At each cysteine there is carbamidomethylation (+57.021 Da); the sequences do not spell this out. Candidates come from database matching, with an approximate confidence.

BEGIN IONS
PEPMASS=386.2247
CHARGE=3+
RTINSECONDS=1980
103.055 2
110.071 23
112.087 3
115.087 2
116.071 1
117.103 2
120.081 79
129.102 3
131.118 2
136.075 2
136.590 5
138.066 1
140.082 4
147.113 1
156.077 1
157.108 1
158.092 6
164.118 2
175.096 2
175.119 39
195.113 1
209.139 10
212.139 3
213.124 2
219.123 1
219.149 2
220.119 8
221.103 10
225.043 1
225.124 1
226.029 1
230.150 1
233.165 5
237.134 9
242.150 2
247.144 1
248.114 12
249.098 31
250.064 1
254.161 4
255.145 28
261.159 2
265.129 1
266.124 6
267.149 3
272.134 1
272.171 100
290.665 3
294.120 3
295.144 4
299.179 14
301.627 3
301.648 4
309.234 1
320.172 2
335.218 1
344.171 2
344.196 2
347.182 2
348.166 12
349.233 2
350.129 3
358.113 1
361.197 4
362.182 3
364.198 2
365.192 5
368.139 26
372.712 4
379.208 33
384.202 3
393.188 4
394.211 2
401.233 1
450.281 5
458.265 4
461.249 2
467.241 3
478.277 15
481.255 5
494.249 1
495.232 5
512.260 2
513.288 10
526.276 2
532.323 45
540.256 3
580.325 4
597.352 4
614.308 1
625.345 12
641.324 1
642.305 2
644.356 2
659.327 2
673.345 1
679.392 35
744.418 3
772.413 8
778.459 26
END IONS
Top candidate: LQHVFFIPR
Confidence: confident, 99%
PTMs: none; Chemical formula: C57H85N15O11; Calculated mass: 1155.6553 Da; Error: -2.6 ppm; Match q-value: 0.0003
Peak identities:
immonium H 110.07
immonium R-NH3 112.09
immonium F 120.08
y2²⁺ 136.59
y1-H2O 157.11
y1-NH3 158.09
y1 175.12
internal-HV-CO 209.14
internal-VF-CO 219.15
b2-NH3 225.12
internal-FI-CO 233.17
internal-HV 237.13
b2 242.15
internal-VF 247.14
y2-H2O 254.16
y2-NH3 255.15
internal-FI 261.16
internal-QH 266.12
internal-FF-CO 267.15
y2 272.17
internal-FF 295.14
b3-H2O 361.20
b3-NH3 362.18
internal-QHV 365.19
b3 379.21
internal-HVF 384.20
internal-VFF 394.21
a4 450.28
y7²⁺ 458.27
b4-NH3 461.25
b4 478.28
internal-QHVF 512.26
y4 532.32
a5 597.35
b5 625.35
y5 679.39
a6 744.42
b6 772.41
y6 778.46

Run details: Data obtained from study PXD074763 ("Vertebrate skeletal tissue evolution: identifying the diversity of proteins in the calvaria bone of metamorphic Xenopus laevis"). Sample organism: Xenopus laevis. Sample details: material: calvaria bone (frontoparietal); time: stage NF60 (metamorphic tadpole). The protease used was trypsin. Acquired on Q Exactive HF-X with HCD.